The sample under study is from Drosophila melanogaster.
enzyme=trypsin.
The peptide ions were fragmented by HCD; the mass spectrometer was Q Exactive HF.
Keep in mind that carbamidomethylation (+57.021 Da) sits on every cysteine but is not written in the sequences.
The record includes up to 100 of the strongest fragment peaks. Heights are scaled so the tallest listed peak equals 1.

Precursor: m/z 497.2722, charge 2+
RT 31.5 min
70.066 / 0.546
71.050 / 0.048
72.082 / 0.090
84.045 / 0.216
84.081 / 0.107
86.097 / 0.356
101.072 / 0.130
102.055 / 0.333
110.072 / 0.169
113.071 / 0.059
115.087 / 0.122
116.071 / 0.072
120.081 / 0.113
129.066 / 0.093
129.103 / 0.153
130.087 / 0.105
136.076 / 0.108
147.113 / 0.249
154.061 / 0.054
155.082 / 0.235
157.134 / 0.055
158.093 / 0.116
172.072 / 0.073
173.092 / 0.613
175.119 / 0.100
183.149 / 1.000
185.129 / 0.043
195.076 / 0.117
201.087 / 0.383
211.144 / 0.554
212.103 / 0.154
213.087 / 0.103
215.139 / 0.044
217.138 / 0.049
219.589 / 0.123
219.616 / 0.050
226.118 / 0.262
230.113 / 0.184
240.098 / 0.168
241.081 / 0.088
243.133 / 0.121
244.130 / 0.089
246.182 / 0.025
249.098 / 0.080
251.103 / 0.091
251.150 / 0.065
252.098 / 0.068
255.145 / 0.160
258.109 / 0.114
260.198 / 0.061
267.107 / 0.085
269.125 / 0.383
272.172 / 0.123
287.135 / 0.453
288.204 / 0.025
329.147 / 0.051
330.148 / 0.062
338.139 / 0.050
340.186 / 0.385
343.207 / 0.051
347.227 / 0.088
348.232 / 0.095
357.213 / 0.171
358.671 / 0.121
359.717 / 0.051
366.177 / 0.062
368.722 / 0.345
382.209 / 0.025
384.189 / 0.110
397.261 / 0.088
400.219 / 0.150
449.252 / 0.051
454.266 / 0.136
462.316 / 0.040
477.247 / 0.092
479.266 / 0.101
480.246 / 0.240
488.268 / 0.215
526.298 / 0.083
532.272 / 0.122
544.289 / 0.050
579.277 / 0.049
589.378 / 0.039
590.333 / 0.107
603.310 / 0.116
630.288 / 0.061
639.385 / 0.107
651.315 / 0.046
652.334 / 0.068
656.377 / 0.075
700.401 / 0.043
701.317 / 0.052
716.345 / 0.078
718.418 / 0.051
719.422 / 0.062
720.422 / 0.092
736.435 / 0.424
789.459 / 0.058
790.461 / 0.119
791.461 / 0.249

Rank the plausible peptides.
QEPLEHLK - very strong

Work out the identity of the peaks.
70.066 P immonium | 84.045 E-H2O immonium | 84.081 K-NH3 immonium | 86.097 L/I immonium | 101.072 a1 | 102.055 E immonium | 110.072 H immonium | 129.103 y1-H2O | 130.087 y1-NH3 | 147.113 y1 | 230.113 a2 | 240.098 b2-H2O | 241.081 b2-NH3 | 258.109 b2 | 260.198 y2 | 338.139 b3-NH3 | 340.186 int(EPL) | 358.671 b6-H2O(2+) | 359.717 y6-H2O(2+) | 368.722 y6(2+) | 397.261 y3 | 477.247 int(PLEH) | 488.268 precursor-H2O(2+) | 526.298 y4 | 579.277 b5-H2O | 590.333 int(PLEHL) | 639.385 y5 | 716.345 b6-H2O | 718.418 y6-H2O | 736.435 y6

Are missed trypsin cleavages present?
The peptide contains none.

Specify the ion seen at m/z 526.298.
The peak at m/z 526.298 is the ion y4, which here means the last 4 residues (EHLK), charge 1+.

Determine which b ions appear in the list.
b2.

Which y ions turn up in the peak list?
y1, y2, y3, y4, y5 and y6.